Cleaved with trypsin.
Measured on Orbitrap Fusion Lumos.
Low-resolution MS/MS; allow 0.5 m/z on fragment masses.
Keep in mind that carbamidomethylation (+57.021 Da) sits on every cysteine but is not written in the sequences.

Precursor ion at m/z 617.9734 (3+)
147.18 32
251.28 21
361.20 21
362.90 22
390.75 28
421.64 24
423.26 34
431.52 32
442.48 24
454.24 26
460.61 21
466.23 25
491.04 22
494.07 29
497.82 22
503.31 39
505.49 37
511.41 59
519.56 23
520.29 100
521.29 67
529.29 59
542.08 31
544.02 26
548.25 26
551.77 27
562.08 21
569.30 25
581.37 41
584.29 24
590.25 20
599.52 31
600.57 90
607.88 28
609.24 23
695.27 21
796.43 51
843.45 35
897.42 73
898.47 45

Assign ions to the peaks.
y(5) = 521.29; y(7) +SS = 695.27; y(8) +T = 796.43; y(9) +T = 897.42; b(5) = 529.29; b(8)^2 +AQN = 421.64; y(6)-H2O = 590.25; y(9) 13C = 898.47

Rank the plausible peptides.
#1 RGNNSAQNLTTSSSTASR | 99%

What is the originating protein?
Activator of SKN7 protein 10 (ASK10, P48361), residues 1066 to 1083.

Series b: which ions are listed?
b5 and b8.

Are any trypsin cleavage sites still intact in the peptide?
The sequence shows 1: after R1.